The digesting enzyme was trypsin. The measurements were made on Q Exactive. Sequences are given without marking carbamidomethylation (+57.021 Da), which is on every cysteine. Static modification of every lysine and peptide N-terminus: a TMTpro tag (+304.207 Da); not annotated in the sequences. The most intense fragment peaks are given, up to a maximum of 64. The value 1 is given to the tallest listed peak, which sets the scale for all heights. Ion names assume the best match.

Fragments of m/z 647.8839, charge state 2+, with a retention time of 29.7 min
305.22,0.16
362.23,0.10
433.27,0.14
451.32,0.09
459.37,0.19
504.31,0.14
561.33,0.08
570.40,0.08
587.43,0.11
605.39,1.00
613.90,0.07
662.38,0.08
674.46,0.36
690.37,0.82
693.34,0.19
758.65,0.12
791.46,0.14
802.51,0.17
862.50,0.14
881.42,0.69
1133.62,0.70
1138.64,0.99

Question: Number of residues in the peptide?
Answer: 8 residues.

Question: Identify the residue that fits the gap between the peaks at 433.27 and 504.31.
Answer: The residue matching the gap of 71.04 is alanine (A), residue mass 71.04.

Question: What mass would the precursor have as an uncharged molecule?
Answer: 1293.753 Da, found by subtracting 1.00728 from the m/z and multiplying the difference by 2.

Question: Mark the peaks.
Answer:
ion	m/z
y1 +K	451.32
y3 +PG	605.39
y5 +GE	791.46
y6 +A	862.50
b1 +G	362.23
b2 +A	433.27
b3 +A	504.31
b4 +G	561.33
b5 +E	690.37
a5	662.38

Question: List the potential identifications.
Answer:
1. GAAGEPGK: 99%

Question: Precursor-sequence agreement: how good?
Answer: The mass error is -0.4 ppm, as the calculated m/z is 647.8842.

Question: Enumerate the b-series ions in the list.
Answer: b1, b2, b3, b4 and b5.

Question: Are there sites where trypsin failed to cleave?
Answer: There are none.

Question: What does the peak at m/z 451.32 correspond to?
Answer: The peak at m/z 451.32 belongs to y1, i.e. the last residue (K), charge 1+.